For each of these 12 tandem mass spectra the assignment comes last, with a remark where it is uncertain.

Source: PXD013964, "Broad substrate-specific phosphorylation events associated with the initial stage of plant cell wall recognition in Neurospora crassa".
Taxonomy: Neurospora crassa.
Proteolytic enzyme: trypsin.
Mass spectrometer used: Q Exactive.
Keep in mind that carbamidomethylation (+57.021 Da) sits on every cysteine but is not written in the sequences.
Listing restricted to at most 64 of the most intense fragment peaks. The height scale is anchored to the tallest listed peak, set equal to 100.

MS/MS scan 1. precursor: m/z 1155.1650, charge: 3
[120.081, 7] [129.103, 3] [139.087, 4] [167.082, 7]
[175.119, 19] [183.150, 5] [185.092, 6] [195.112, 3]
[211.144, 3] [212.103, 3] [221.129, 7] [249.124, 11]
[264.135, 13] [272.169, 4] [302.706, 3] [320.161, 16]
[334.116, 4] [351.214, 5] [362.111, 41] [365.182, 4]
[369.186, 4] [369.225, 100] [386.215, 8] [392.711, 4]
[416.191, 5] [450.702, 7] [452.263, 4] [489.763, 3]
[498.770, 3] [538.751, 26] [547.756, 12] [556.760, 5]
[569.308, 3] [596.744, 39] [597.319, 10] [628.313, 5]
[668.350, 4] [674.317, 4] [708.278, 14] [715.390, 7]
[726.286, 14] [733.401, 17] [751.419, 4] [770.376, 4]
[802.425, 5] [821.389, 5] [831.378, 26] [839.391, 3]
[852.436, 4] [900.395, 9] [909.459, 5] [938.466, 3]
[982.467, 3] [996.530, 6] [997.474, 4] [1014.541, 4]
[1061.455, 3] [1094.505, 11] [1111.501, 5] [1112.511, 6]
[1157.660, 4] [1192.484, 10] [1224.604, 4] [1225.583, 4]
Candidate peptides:
* TFALSDGFVGTDPSPSSCSSSALPPS[+79.9663]PPST[+79.9663]PPR 0.65
* TFALSDGFVGTDPSPSSCSSSALPPS[+79.9663]PPS[+79.9663]TPPR 0.10
* TFALSDGFVGTDPS[+79.9663]PSSCSSSALPPSPPST[+79.9663]PPR 0.05
The site of the modification is ambiguous.
Fragment annotation (first sequence): 120.081 imm F | 167.082 internal PS-H2O | 175.119 y1 | 183.150 internal LP-CO | 185.092 internal PS | 195.112 internal PP | 211.144 internal LP | 221.129 a2 | 249.124 b2 | 272.169 y2 | 320.161 b3 | 351.214 y3-H2O | 362.111 internal PPS[+79.9663] | 369.225 y3 | 416.191 y7^2+ | 450.702 y8-H3PO4^2+ | 452.263 y4-H3PO4 | 547.756 y10-H3PO4^2+ | 596.744 y10^2+ | 674.317 b7-H2O | 733.401 y7-H3PO4 | 821.389 b8-H2O | 831.378 y7 | 839.391 b8 | 900.395 y8-H3PO4 | 938.466 b9 | 1094.505 y10-H3PO4 | 1192.484 y10

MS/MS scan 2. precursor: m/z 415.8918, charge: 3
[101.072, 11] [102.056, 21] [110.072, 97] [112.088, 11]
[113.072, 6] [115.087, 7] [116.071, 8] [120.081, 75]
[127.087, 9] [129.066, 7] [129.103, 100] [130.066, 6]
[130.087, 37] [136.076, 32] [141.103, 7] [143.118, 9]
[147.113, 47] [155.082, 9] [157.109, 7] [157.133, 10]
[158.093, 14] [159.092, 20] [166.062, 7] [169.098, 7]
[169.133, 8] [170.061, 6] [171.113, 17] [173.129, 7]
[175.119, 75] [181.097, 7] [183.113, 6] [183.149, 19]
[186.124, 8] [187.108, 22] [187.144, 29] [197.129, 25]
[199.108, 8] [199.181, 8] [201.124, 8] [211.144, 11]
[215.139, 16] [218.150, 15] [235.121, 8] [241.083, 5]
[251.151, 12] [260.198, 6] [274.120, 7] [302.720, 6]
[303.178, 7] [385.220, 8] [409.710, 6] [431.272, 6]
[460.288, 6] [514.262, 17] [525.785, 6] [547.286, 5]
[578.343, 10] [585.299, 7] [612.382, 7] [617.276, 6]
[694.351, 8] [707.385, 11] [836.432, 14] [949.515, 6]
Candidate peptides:
* RVEEAASWVAK 0.99
Mass error: +1.8 ppm; Matched intensity: 35%; Protein match: 5-methyltetrahydropteroyltriglutamate-homocysteine methyltransferase (NCU08434, Q1K8P1)
Fragment annotation: 102.056 imm E | 112.088 imm R-NH3 | 120.081 b2-NH3^2+ | 129.103 y1-H2O | 130.087 y1-NH3 | 147.113 y1 | 159.092 imm W | 201.124 y2-NH3 | 218.150 y2 | 385.220 b3 | 514.262 b4 | 585.299 b5

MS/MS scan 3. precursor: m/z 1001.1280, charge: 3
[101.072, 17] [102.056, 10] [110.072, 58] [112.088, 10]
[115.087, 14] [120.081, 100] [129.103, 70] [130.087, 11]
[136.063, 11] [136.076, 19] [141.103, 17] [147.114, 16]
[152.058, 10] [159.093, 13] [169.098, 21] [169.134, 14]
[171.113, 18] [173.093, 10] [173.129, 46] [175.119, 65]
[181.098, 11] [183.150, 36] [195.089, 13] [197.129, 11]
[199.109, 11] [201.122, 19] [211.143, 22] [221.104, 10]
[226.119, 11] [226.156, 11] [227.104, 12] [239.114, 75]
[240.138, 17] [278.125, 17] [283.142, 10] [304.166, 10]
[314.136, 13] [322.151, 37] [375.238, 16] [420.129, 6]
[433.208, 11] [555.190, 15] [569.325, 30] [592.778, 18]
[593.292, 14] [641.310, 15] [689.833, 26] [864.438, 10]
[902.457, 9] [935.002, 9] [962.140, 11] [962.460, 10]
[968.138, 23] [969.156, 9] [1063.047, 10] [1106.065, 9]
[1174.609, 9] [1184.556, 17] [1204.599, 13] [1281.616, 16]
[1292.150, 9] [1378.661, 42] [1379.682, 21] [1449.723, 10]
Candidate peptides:
* THT[+79.9663]PVDATQAHAGQKPPPPQINSDEER 0.85
Mass error: -3.5 ppm; Matched intensity: 34%; Protein match: C2H2 finger domain-containing protein (NCU06503, U9W2T4)
Fragment annotation: 101.072 imm Q | 102.056 imm E | 110.072 imm H | 112.088 imm R-NH3 | 175.119 y1 | 221.104 b2-H2O | 239.114 b2 | 304.166 y2 | 322.151 b3-H3PO4 | 420.129 b3 | 433.208 y3 | 592.778 y10^2+ | 641.310 y11^2+ | 689.833 y12^2+ | 1184.556 y10 | 1281.616 y11 | 1378.661 y12

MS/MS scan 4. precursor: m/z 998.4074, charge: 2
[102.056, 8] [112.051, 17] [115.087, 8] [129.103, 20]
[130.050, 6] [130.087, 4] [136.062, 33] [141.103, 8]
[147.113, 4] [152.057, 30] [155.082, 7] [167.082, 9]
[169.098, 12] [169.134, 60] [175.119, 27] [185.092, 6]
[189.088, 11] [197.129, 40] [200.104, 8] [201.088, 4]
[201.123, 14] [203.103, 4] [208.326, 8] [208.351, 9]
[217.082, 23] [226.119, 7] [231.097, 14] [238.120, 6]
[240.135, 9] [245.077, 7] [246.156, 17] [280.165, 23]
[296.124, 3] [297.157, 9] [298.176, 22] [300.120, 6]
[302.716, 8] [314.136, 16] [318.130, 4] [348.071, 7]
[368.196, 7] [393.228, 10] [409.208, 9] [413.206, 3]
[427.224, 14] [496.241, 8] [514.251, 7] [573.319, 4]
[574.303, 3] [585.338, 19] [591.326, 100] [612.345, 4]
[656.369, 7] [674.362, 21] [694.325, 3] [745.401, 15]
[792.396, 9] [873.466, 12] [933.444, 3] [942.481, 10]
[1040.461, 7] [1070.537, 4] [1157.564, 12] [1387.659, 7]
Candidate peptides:
* SEPVTESQS[+79.9663]GAAT[+79.9663]PTFAR 0.55
* SEPVTES[+79.9663]QSGAAT[+79.9663]PTFAR 0.35
The site of the modification is ambiguous.
Protein match: AMP-activated protein kinase glycogen-binding domain-containing protein (NCU06247, Q7SBR0)
Fragment annotation (first sequence): 102.056 imm E | 175.119 y1 | 189.088 a2 | 200.104 internal GAA | 217.082 b2 | 246.156 y2 | 280.165 internal PVT-H2O | 296.124 b3-H2O | 298.176 internal PVT | 300.120 internal TES-H2O | 314.136 b3 | 318.130 internal TES | 393.228 y3 | 413.206 b4 | 496.241 b5-H2O | 514.251 b5 | 573.319 y5-H2O | 574.303 y5-NH3 | 591.326 y5 | 674.362 y6-H3PO4 | 745.401 y7-H3PO4 | 873.466 y9-H3PO4 | 1040.461 y10-H3PO4

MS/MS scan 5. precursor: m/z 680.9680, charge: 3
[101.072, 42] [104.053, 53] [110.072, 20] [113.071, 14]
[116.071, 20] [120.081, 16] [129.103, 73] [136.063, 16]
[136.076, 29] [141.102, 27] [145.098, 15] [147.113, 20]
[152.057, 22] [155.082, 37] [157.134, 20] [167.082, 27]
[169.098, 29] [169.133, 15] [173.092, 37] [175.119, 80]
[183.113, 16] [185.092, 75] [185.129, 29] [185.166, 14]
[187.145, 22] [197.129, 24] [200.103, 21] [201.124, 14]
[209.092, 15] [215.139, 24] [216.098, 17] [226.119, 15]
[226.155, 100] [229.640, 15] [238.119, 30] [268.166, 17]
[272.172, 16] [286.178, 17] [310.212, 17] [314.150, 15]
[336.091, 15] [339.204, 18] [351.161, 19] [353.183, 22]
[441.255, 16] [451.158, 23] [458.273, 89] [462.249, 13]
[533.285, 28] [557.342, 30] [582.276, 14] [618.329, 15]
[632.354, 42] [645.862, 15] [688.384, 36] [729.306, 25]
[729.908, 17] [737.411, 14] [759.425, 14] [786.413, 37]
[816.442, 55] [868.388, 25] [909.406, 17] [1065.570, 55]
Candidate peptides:
* ATPPPS[+79.9663]YDGMQGAMVPVSR 0.65
* AT[+79.9663]PPPSYDGMQGAMVPVSR 0.15
* ATPPPSY[+79.9663]DGMQGAMVPVSR 0.05
The site of the modification is ambiguous.
Protein match: SH3 domain-containing protein (NCU10905, A7UWG5)
Fragment annotation (first sequence): 101.072 imm Q | 104.053 imm M | 136.076 imm Y | 145.098 a2 | 155.082 b2-H2O | 173.092 b2 | 175.119 y1 | 229.640 y4^2+ | 458.273 y4 | 557.342 y5 | 688.384 y6 | 759.425 y7 | 816.442 y8 | 868.388 b9-H3PO4

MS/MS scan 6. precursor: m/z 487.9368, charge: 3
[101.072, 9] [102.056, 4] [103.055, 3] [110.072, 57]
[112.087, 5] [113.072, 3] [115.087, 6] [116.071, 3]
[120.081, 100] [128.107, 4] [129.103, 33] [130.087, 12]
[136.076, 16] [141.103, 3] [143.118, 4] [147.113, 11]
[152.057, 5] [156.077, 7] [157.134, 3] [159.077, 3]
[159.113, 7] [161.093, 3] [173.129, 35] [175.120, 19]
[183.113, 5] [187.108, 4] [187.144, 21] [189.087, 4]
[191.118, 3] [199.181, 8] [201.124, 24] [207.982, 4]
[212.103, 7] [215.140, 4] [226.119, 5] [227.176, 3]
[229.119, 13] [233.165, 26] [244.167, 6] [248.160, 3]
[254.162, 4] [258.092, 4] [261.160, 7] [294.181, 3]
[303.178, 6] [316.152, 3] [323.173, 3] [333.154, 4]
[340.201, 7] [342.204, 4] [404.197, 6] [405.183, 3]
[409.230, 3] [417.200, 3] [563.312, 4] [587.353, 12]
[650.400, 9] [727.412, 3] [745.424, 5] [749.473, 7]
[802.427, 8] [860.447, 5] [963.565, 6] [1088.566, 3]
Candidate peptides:
* FLIDLDGTPNKTK 0.99
Mass error: +0.7 ppm; Matched intensity: 38%; Protein match: Enolase (emp-7, Q7RV85)
Fragment annotation: 116.071 y2-NH3^2+ | 120.081 imm F | 129.103 y1-H2O | 130.087 y1-NH3 | 147.113 y1 | 233.165 a2 | 248.160 y2 | 261.160 b2 | 294.181 y5^2+ | 340.201 internal PNK | 342.204 internal LID | 587.353 y5 | 727.412 y7-H2O | 745.424 y7 | 860.447 y8 | 1088.566 y10

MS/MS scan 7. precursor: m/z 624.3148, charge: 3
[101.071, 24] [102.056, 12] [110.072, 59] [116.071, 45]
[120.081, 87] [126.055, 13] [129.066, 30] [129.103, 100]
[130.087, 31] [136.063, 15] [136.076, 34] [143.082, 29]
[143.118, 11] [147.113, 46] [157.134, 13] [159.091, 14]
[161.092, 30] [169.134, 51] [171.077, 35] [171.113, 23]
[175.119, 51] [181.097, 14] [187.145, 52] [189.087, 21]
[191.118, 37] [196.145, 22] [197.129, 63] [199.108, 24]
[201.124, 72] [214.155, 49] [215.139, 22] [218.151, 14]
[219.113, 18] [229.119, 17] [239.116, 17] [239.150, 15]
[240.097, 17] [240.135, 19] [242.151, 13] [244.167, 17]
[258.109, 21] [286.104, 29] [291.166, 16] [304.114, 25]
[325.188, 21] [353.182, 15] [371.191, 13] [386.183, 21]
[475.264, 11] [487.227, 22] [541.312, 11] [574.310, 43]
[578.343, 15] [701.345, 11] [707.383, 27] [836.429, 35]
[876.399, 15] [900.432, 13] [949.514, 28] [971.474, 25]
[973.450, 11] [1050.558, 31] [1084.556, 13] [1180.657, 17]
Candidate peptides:
* QEHGASIIITEPAVPT[+79.9663]K 0.25
* QEHGASIIIT[+79.9663]EPAVPTK 0.20
* THFISLTPPPSVSDEDK picked at isotope +1 0.15
Fragment annotation (first sequence): 101.071 a1 | 102.056 imm E | 110.072 imm H | 129.103 y1-H2O | 130.087 y1-NH3 | 147.113 y1 | 240.097 b2-H2O | 258.109 b2 | 475.264 b9^2+ | 836.429 b8 | 949.514 b9 | 1050.558 b10

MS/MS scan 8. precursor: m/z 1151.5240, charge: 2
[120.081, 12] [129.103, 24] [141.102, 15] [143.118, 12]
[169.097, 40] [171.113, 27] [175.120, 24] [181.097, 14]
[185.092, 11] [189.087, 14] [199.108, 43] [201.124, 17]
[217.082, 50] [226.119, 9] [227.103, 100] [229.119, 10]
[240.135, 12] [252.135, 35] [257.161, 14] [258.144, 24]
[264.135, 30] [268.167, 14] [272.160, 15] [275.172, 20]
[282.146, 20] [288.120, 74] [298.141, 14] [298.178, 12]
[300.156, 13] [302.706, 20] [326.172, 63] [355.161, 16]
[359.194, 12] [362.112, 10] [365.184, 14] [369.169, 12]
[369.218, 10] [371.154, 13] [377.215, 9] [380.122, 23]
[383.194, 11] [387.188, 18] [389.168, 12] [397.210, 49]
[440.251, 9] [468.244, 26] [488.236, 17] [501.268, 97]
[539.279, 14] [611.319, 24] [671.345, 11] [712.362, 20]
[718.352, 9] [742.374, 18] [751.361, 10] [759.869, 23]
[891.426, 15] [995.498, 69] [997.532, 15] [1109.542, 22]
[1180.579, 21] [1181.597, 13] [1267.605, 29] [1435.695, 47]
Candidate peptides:
* SEAVTPTT[+79.9663]PASANPWTSFTTR 0.90
Mass error: +0.9 ppm; Matched intensity: 38%; Protein match: Glycogenin (gnn, V5ILS6)
Fragment annotation: 120.081 imm F | 175.120 y1 | 189.087 a2 | 217.082 b2 | 272.160 internal AVT | 282.146 internal EAV-H2O | 288.120 b3 | 298.178 internal VTP | 300.156 internal EAV | 359.194 a4 | 362.112 internal PTT[+79.9663]-H2O | 377.215 y3 | 380.122 internal PTT[+79.9663] | 387.188 b4 | 488.236 b5 | 611.319 y5 | 712.362 y6 | 718.352 y13^2+ | 759.869 y14-H3PO4^2+ | 995.498 y8 | 1109.542 y9 | 1180.579 y10 | 1267.605 y11 | 1435.695 y13

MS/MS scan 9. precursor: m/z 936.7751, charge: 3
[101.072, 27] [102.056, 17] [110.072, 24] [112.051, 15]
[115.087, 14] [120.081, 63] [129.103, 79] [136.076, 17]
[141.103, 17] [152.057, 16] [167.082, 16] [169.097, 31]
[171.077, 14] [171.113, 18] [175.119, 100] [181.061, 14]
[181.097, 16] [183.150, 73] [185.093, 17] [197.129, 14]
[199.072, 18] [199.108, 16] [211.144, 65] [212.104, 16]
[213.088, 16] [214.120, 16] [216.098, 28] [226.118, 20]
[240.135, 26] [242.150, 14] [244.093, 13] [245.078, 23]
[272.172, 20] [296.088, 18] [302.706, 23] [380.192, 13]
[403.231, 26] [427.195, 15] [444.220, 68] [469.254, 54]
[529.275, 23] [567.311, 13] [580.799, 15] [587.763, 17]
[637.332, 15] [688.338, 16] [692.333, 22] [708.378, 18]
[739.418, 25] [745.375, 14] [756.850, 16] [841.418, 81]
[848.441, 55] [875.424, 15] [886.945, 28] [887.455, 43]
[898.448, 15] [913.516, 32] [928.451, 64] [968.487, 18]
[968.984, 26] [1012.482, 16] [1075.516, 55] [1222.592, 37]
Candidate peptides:
* SRGPAPAAGT[+79.9663]PSQSQLFFSPTAQPGDR 0.85
Mass error: +0.2 ppm; Matched intensity: 40%; Protein match: CSI2 protein (NCU04160, Q1K7K2)
Fragment annotation: 101.072 imm Q | 120.081 imm F | 175.119 y1 | 226.118 internal GPA | 240.135 internal APA | 427.195 y4-NH3 | 444.220 y4 | 469.254 b5 | 580.799 b13-H3PO4^2+ | 688.338 b15-H3PO4^2+ | 708.378 b8 | 841.418 y8 | 848.441 b10-H3PO4 | 928.451 y9 | 1075.516 y10 | 1222.592 y11

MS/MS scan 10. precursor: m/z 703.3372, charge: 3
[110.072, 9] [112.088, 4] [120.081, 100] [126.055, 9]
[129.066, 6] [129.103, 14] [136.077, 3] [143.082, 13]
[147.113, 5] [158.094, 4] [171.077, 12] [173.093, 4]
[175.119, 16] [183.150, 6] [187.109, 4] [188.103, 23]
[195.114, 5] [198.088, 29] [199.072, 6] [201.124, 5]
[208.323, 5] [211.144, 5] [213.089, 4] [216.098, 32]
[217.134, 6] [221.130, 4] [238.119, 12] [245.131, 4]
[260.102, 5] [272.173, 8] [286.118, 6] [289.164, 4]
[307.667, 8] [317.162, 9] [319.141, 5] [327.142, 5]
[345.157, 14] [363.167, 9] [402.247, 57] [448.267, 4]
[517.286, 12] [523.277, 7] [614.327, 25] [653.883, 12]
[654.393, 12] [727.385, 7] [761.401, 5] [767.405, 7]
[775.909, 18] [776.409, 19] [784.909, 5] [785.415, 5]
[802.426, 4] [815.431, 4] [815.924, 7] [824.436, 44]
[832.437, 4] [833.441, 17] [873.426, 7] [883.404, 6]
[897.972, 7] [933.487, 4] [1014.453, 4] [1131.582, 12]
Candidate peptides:
* NTFPPPRS[+79.9663]PTTAFPDLGGR 0.95
Mass error: +0.5 ppm; Matched intensity: 66%; Protein match: Rab-GAP TBC domain-containing protein (NCU06257, Q7SB56)
Fragment annotation: 112.088 imm R-NH3 | 120.081 imm F | 158.094 y1-NH3 | 173.093 internal TA | 175.119 y1 | 188.103 a2 | 195.114 internal PP | 198.088 b2-H2O | 199.072 b2-NH3 | 213.089 internal PD | 216.098 b2 | 217.134 internal FP-CO | 245.131 internal FP | 289.164 y3 | 307.667 y6^2+ | 345.157 b3-H2O | 363.167 b3 | 402.247 y4 | 448.267 internal PPPR | 614.327 y6 | 727.385 y14-H3PO4^2+ | 761.401 y7 | 775.909 y15-H3PO4^2+ | 776.409 y15-H3PO4^2+ 13C | 824.436 y16-H3PO4^2+ | 832.437 y8 | 873.426 y16^2+ | 897.972 y17-H3PO4^2+ | 933.487 y9 | 1131.582 y11

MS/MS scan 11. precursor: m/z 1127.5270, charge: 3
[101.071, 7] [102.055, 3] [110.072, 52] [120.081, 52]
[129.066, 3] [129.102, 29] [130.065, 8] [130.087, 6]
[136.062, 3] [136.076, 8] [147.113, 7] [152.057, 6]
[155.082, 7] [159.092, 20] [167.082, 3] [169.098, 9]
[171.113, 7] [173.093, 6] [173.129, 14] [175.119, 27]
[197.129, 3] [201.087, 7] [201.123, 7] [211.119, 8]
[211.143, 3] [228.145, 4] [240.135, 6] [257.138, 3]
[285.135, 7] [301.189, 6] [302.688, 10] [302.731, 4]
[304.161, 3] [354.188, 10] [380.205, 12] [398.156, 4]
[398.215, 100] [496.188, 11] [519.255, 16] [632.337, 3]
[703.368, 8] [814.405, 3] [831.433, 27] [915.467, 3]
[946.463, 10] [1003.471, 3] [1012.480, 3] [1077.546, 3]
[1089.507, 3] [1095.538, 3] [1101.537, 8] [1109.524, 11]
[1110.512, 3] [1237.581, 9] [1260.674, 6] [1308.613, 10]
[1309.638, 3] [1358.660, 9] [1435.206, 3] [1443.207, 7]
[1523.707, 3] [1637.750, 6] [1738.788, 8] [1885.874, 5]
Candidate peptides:
* ARTS[+79.9663]PPLLANWAHFTNNTAQYDQAITNER 0.90
* ART[+79.9663]SPPLLANWAHFTNNTAQYDQAITNER 0.10
The site of the modification is ambiguous.
Mass error: -4.2 ppm; Matched intensity: 71%; Protein match: Pseudouridine synthase TruD/Pus7 (NCU06428, Q7RYY7)
Fragment annotation (first sequence): 101.071 imm Q | 102.055 imm E | 110.072 imm H | 120.081 imm F | 136.076 imm Y | 155.082 internal TA-H2O | 159.092 imm W | 173.093 internal TA | 175.119 y1 | 211.119 b2-NH3 | 211.143 internal PL | 228.145 b2 | 257.138 internal HF-CO | 285.135 internal HF | 304.161 y2 | 398.215 b4-H3PO4 | 496.188 b4 | 519.255 y4 | 632.337 y5 | 703.368 y6 | 814.405 y7-NH3 | 831.433 y7 | 946.463 y8 | 1101.537 b10 | 1109.524 y9 | 1237.581 y10 | 1260.674 b12-H3PO4 | 1308.613 y11 | 1358.660 b12 | 1443.207 y25^2+ | 1523.707 y13 | 1637.750 y14 | 1738.788 y15 | 1885.874 y16

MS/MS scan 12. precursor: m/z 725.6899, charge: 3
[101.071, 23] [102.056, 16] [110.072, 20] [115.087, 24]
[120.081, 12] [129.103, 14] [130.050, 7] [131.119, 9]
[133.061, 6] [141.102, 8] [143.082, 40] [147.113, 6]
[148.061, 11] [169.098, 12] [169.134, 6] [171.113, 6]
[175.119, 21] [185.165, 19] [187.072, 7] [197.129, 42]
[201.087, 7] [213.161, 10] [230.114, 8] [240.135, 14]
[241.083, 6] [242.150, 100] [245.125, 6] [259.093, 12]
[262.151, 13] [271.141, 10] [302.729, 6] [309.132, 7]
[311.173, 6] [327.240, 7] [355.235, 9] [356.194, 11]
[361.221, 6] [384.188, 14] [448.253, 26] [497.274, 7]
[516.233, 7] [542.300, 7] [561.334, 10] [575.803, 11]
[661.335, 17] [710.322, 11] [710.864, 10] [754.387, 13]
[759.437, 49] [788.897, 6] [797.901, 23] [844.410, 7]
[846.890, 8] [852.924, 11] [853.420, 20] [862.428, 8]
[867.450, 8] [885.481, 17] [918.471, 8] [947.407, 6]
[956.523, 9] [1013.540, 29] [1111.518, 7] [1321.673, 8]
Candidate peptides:
* AAVLQSSVGGGHGAGS[+79.9663]PTLSVSR 0.99
Mass error: -0.1 ppm; Matched intensity: 64%; Protein match: Fungal specific transcription factor (vad-5, Q1K8X7)
Fragment annotation: 101.071 imm Q | 110.072 imm H | 115.087 a2 | 143.082 b2 | 171.113 internal AV | 175.119 y1 | 185.165 internal VL-CO | 213.161 internal VL | 242.150 b3 | 245.125 y2-NH3 | 262.151 y2 | 271.141 internal VGGG | 309.132 internal GGGH | 327.240 a4 | 355.235 b4 | 361.221 y3 | 448.253 y4 | 561.334 y5 | 575.803 y12-H3PO4^2+ | 661.335 y15-H3PO4^2+ | 710.322 y15^2+ | 710.864 y16-H3PO4^2+ | 754.387 y17-H3PO4^2+ | 759.437 y7 | 797.901 y18-H3PO4^2+ | 846.890 y18^2+ | 885.481 y9-H3PO4 | 918.471 y20-H3PO4^2+ | 956.523 y10-H3PO4 | 1013.540 y11-H3PO4 | 1111.518 y11 | 1321.673 y15-H3PO4